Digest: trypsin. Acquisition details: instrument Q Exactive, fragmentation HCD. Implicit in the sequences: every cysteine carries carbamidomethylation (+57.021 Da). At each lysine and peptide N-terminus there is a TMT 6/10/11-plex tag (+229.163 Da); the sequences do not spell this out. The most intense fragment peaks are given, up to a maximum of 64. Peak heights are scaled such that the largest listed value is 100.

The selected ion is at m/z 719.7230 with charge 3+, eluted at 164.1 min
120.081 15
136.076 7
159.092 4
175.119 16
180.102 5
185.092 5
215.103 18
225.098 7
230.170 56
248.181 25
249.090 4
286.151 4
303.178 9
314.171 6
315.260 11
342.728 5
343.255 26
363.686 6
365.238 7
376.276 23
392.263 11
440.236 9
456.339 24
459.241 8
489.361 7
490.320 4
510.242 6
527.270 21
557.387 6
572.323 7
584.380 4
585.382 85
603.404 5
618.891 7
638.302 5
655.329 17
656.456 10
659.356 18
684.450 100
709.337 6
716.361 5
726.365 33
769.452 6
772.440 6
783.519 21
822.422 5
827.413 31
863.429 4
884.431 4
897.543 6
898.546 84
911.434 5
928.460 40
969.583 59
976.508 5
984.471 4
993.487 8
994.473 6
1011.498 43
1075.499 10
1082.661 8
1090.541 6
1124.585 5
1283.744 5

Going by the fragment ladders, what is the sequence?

Precursor m/z = 719.7230, charge = 3+, neutral mass = 2156.147 Da.

The y series is read from the C-terminus and starts from water plus a proton (19.018):
y1 175.119: +156.101 = R
y2 303.178: +128.059 = Q
y3 440.236: +137.058 = H
y4 527.270: +87.034 = S
y5 655.329: +128.059 = Q
y6 726.365: +71.036 = A
y7 827.413: +101.048 = T
y8 928.460: +101.047 = T
y9 1075.499: +147.039 = M(+15.99)
MH+ minus the last y ion: 1081.66 = a gap of unknown composition

For the b series, read from the N-terminus and start from a proton (1.007):
b1 343.255: +342.248 = L/I with the terminal +229.16
b2 456.339: +113.084 = L/I
b3 585.382: +129.043 = E
b4 684.450: +99.068 = V
b5 783.519: +99.069 = V
b6 898.546: +115.027 = D
b7 969.583: +71.037 = A
b8 1082.661: +113.078 = L/I

The peptide matched here is IIEVVDAIM[+15.9949]TTAQSHQR; its mass is calculated as 2156.146 Da. Note that the steps do not separate L from I.

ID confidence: 0.99
Ion assignments: y1 at 175.119, y2 at 303.178, y3 at 440.236, y4 at 527.270, y5 at 655.329, y6 at 726.365, y6++ at 363.686, y7 at 827.413, y8 at 928.460, y9 at 1075.499, b1 at 343.255, b2 at 456.339, b3 at 585.382, b4 at 684.450, b5 at 783.519, b6 at 898.546, b7 at 969.583, b8 at 1082.661, y2-NH3 at 286.151, y4-NH3 at 510.242, y5-NH3 at 638.302, y6-NH3 at 709.337, y8-NH3 at 911.434, y9-CH4SO at 1011.498, y10-CH4SO at 1124.585, a1 at 315.260, a3 at 557.387, a4 at 656.456, internal VD at 215.103, internal SH at 225.098, internal M[+15.9949]T at 249.090, internal VVD at 314.171, cleaved tag at 230.170